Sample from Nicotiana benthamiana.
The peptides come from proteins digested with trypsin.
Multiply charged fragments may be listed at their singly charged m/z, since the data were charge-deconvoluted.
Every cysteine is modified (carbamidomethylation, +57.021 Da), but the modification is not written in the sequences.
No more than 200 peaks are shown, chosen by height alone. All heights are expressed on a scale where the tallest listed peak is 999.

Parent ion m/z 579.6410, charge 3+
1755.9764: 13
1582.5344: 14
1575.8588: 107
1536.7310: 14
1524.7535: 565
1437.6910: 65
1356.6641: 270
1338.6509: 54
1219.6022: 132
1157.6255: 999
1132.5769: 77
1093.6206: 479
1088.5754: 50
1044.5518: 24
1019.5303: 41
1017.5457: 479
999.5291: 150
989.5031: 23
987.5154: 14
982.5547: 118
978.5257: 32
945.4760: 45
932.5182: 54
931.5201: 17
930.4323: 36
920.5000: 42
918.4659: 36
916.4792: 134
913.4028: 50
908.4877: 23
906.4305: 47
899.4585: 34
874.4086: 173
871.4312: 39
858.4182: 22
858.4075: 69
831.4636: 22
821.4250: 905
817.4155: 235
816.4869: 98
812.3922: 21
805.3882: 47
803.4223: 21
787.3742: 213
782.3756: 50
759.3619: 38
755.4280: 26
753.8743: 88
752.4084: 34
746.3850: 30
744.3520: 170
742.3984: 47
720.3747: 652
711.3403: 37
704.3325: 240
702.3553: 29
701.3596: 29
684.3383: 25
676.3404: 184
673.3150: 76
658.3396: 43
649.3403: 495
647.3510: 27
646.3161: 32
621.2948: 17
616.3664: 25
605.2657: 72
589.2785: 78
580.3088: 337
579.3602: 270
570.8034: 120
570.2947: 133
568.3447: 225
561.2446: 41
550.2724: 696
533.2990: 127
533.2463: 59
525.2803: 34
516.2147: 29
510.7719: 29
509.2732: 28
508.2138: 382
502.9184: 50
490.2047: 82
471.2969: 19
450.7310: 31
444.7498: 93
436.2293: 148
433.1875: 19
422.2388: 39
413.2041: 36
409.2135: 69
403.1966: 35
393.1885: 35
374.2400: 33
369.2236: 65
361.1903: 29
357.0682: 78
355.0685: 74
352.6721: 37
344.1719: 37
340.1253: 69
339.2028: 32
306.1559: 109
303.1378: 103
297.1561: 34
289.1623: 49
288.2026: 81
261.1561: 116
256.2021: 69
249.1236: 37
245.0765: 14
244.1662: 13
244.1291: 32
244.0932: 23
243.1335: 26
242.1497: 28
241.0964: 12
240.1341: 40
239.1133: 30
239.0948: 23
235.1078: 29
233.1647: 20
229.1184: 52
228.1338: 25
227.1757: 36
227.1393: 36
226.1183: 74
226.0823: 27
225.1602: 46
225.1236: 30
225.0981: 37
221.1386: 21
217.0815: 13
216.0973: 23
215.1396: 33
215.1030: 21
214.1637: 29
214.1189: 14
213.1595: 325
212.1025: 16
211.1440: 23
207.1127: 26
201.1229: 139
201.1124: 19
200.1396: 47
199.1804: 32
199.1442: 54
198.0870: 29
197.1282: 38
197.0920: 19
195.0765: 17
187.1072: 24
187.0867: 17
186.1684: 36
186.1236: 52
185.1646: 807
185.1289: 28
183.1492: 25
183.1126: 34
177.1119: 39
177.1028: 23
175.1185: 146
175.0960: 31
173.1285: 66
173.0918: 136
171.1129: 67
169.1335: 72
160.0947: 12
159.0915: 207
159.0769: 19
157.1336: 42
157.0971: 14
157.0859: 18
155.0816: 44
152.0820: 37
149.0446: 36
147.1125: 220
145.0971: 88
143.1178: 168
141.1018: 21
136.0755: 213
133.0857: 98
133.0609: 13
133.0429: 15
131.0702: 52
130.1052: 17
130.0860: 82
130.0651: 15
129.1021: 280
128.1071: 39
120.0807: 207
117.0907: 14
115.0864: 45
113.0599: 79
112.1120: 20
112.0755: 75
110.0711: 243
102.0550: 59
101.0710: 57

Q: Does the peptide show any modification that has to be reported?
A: No modifications to list.

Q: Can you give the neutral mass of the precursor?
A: Evaluating 3 × (m/z − 1.00728) gives 1735.901 Da.

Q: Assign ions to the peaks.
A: 175.1185 (y1); 289.1623 (y2); 436.2293 (y3); 550.2724 (y4); 649.3403 (y5); 821.4250 (y7); 920.5000 (y8); 1132.5769 (y10); 1219.6022 (y11); 1356.6641 (y12); 1524.7535 (y14); 213.1595 (b2); 720.3747 (b7); 817.4155 (b8); 409.2135 (b8 2+); 916.4792 (b9); 1017.5457 (b10); 509.2732 (b10 2+); 1088.5754 (b11); 533.2463 (y4-NH3); 803.4223 (y7-H2O); 1338.6509 (y12-H2O); 753.8743 (y14-H2O 2+); 702.3553 (b7-H2O); 999.5291 (b10-H2O); 185.1646 (a2); 143.1178 (AV-CO internal); 145.0971 (TA-CO internal); 155.0816 (TA-H2O internal); 169.1335 (PV-CO internal); 171.1129 (AV internal); 173.0918 (TA internal); 173.1285 (VT-CO internal); 183.1126 (VT-H2O internal); 183.1492 (LP-CO internal); 186.1236 (VN-CO internal); 197.1282 (PV internal); 201.1229 (VT internal); 211.1440 (LP internal); 214.1189 (VN internal); 225.0981 (HS internal); 306.1559 (PAH internal); 340.1253 (HSD internal); 393.1885 (PAHS internal); 413.2041 (DPVT internal); 508.2138 (PAHSD internal); 605.2657 (PAHSDP internal); 110.0711 (imm(H)); 120.0807 (imm(F)); 186.1684 (a2 13C); 214.1637 (b2 13C)

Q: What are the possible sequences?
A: VLPAHSDPVTAVNFNR
How sure: near certain
Lower-ranked matches: n/a

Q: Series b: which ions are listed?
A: b2, b7, b8, b9, b10 and b11.

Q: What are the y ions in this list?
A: y1, y2, y3, y4, y5, y7, y8, y10, y11, y12 and y14.